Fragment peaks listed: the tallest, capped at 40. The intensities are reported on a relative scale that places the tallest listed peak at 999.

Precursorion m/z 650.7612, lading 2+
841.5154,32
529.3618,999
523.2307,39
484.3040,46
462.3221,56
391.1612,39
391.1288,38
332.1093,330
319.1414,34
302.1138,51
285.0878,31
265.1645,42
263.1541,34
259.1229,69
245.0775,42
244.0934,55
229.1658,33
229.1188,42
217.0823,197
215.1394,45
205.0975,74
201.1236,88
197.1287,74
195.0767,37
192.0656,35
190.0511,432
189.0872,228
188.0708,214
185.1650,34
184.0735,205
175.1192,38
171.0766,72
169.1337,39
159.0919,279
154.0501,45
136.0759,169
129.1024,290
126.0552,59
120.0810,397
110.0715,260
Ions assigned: y_1 +W = 205.0975, y_2 +N = 319.1414, b_2 +SE = 217.0823, b_3 +D = 332.1093, y_2-NH3 = 302.1138, a_2 = 189.0872, internal-NEM(+15.99) = 391.1288, internal-FNE = 391.1612, imm(F) = 120.0810, imm(W) = 159.0919
Top hit: SEDLFNEM(+15.99)NW (0.90)
Molecular formula: C56H77N13O21S
Theoretical neutral mass: 1299.5078 Da
Error: +0.1 ppm
Matched intensity: 31%
Backbone bonds with an ion: 4 of 9
From protein: Inositol 1,4,5-trisphosphate-gated calcium channel ITPR1 (ITPR1, Q14643)
Protein's organism: Homo sapiens

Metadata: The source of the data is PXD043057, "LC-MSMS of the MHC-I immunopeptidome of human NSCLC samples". The sample comes from Homo sapiens. Sample conditions: material: lung tumor tissue; clinical group: non-small cell lung carcinoma; extract: MHC class I immunoprecipitation (W6/32), eluted peptides. The peptides were not produced by a protease digestion step. Acquisition instrument: orbitrap.